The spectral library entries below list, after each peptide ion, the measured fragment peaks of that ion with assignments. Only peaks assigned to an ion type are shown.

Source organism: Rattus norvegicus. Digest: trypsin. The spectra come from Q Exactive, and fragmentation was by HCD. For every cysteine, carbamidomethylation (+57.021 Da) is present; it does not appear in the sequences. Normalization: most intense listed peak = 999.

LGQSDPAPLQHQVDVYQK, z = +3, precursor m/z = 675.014
1354.710 [574] y11
1144.572 [193] b11
1016.519 [611] y8
879.451 [257] b9
862.930 [219] y15++
819.418 [253] y14++
761.903 [989] y13++
751.393 [216] y6
677.859 [999] y11++
652.325 [230] y5
537.303 [368] y4
501.231 [330] b5
483.220 [156] b5-H2O
438.236 [534] y3
388.145 [213] internal GQSD
368.193 [136] b4-H2O
339.203 [317] internal PLQ
299.171 [604] b3
292.129 [169] internal YQ
275.172 [345] y2
273.119 [188] internal GQS
271.176 [150] a3
258.144 [494] y2-NH3
257.161 [282] y2-H2O
242.150 [206] internal LQ
216.098 [194] internal QS
214.155 [158] internal LQ-CO
211.144 [172] internal PL
186.088 [528] internal GQ
183.149 [174] internal PL-CO
171.113 [527] b2
169.097 [293] internal PA
147.113 [491] y1
143.118 [377] a2
141.102 [236] internal PA-CO
Probability correct: 99%